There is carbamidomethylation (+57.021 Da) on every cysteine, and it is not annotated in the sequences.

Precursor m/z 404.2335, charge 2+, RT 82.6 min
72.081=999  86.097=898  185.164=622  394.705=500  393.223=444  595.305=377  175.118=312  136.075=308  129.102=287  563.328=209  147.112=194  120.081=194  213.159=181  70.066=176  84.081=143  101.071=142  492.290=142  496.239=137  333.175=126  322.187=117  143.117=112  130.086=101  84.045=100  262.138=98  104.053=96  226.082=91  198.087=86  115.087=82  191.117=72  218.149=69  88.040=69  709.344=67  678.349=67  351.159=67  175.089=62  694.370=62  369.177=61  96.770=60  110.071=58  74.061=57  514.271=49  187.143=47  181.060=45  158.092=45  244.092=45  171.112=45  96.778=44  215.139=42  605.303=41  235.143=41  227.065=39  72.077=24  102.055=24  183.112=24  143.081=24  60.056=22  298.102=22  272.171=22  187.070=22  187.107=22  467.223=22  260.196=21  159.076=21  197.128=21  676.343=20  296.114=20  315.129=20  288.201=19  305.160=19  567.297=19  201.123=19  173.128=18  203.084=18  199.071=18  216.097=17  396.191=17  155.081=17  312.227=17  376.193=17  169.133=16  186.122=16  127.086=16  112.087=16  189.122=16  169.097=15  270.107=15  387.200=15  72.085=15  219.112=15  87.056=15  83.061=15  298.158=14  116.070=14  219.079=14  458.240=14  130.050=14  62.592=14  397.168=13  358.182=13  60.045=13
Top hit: LVVYADK [99%]
Intensity explained: 50%
Cleavages seen: 6 of 6
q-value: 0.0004
Assigned peaks:
ion	m/z
V immonium	72.081
K-NH3 immonium	84.081
L/I immonium	86.097
D immonium	88.040
y1-H2O	129.102
y1-NH3	130.086
Y immonium	136.075
y1	147.112
int AD-CO	159.076
a2	185.164
int AD	187.070
b2	213.159
y2	262.138
y5++	298.158
b3	312.227
y3	333.175
y4	496.239
y5	595.305
y6	694.370
Apparently also in the isolation window: QDAVAFR, 2+, precursor 403.71. Ions: y1 175.118, b2 244.092, b3 315.129, y2 322.187, y3 393.223, y4 492.290, y5 563.328, y6 678.349

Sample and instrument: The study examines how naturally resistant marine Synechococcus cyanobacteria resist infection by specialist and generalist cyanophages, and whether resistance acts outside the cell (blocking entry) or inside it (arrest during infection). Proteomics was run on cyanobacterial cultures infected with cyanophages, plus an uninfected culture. Conditions of this sample: organism: Synechococcus; treatment: cyanophage infection. Cleavage enzyme: trypsin. Spectra were recorded on Q Exactive using HCD fragmentation.